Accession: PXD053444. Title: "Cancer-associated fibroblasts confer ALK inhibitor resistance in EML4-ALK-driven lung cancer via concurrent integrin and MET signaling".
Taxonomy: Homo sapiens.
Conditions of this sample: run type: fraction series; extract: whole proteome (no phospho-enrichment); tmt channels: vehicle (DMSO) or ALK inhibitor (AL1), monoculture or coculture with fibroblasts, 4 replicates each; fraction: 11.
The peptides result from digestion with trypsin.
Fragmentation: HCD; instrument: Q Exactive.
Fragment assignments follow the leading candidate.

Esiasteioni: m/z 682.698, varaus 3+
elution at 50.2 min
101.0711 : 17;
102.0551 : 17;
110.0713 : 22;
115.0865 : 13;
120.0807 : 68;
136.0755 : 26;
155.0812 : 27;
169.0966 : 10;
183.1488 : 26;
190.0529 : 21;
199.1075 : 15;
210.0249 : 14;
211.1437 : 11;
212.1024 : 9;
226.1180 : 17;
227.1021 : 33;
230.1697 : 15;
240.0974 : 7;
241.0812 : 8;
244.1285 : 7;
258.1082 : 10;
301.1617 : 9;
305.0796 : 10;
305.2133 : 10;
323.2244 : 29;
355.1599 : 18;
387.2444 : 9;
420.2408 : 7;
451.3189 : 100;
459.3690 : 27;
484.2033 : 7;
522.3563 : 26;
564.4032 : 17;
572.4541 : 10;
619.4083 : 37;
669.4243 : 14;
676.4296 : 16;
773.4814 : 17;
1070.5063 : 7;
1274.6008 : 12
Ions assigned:
y1: 451.32
y2: 522.36
y3: 619.41
y4: 676.43
y5: 773.48
y5^2: 387.24
b1: 190.05
b2: 305.08
b2-CH4SO: 241.08
internal-GPG: 212.10
internal-GPA: 226.12
imm Q: 101.07
imm F: 120.08
tag ion: 305.21
Putative peptide: (ac)-M(ox)DAPRQVVNFGPGPAK(tmtpro)
Est. probability: 90%
Not ruled out: -
Mods: acetylation on the N-terminus, oxidation on M1 and a TMTpro tag on K16 | Elemental formula: C84[13C]7H145N23[15N]2O26S | Intensity explained: 47% | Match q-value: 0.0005 | Source protein: Phosphoserine aminotransferase (PSAT1, Q9Y617) | Measured neutral mass: 2045.072 Da | Order not fixed by the main ion series: A3-G11